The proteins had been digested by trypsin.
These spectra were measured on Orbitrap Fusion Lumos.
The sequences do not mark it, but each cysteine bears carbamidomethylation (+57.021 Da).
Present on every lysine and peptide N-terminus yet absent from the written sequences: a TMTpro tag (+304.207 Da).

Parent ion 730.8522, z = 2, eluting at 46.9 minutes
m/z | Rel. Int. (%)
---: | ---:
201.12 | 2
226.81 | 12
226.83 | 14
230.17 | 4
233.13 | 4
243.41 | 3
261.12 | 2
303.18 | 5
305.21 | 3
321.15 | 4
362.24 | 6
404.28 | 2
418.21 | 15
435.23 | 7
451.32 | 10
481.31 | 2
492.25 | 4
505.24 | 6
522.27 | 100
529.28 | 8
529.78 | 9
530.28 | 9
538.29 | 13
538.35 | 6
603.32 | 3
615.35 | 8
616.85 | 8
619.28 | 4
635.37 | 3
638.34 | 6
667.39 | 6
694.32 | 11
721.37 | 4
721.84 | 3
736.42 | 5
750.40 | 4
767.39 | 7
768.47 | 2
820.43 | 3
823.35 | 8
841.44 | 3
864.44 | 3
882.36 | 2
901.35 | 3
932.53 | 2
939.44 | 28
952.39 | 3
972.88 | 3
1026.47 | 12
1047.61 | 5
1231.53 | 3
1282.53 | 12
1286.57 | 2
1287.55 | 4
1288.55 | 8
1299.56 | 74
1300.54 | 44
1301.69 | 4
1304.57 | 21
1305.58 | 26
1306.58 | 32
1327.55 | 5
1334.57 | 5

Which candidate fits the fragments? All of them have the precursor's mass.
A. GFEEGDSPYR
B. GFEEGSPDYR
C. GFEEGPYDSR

Select A (GFEEGDSPYR).

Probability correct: 99%
Peak assignments:
305.21 → tag ion
321.15 → y(2)-NH3+
362.24 → b(1)+
418.21 → y(3)-NH3+
435.23 → y(3)+
481.31 → a(2)+
505.24 → y(4)-NH3+
522.27 → y(4)+
619.28 → y(5)-H2O+
638.34 → b(3)+
694.32 → y(6)+
721.84 → p-H2O++
767.39 → b(4)+
823.35 → y(7)+
939.44 → b(6)+
952.39 → y(8)+
1026.47 → b(7)+
1286.57 → b(9)+